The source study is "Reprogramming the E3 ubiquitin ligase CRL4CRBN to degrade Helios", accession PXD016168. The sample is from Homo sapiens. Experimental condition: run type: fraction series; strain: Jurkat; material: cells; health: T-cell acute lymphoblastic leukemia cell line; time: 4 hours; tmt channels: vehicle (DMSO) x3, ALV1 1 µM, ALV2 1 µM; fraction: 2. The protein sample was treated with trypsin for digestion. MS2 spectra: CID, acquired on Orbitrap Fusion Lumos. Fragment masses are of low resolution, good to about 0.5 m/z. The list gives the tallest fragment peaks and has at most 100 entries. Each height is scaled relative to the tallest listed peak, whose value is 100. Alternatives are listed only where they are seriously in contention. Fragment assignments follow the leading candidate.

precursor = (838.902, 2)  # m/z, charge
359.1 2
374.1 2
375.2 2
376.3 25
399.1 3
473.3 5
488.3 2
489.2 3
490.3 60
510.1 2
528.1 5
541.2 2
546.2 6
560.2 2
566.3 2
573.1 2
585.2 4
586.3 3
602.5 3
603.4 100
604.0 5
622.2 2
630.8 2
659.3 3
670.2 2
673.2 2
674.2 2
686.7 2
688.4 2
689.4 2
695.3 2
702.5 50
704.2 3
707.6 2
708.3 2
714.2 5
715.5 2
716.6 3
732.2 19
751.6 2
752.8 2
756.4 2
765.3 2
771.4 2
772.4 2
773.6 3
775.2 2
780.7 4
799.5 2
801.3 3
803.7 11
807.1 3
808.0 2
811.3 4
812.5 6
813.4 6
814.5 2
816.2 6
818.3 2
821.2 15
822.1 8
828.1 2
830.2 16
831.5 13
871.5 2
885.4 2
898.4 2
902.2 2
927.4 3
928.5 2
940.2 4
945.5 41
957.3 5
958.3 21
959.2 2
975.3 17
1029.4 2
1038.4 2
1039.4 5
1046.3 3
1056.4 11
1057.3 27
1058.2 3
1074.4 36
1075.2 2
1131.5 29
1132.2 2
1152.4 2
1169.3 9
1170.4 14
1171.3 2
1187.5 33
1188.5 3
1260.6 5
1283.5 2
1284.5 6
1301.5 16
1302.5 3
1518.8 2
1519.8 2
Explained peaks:
376.3	y1+
399.1	b4-H2O+
490.3	y2+
528.1	b5-H2O+
546.2	b5+
566.3	y7++
603.4	y3+
630.8	y8++
702.5	y4+
704.2	a6+
714.2	b6-H2O+
732.2	b6+
813.4	y5-H2O+
830.2	precursor-H2O++
831.5	y5+
945.5	y6+
957.3	b8-H2O+
958.3	b8-NH3+
959.2	b8-NH3+ isotope
975.3	b8+
1056.4	b9-H2O+
1057.3	b9-NH3+
1058.2	b9-NH3+ isotope
1074.4	b9+
1075.2	b9+ isotope
1131.5	y7+
1169.3	b10-H2O+
1170.4	b10-NH3+
1171.3	b10-NH3+ isotope
1187.5	b10+
1188.5	b10+ isotope
1260.6	y8+
1283.5	b11-H2O+
1284.5	b11-NH3+
1301.5	b11+
1302.5	b11+ isotope
Best candidate: GDDEEWNEVLNK[+229.1629], confident, 99%
Molecular formula: C69[13C]4H110N17[15N]O27
Calculated monoisotopic mass: 1675.7892 Da
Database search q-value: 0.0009
Protein: RNA cytidine acetyltransferase (NAT10, Q9H0A0)
Position in protein: 967-978
Protein's organism: Homo sapiens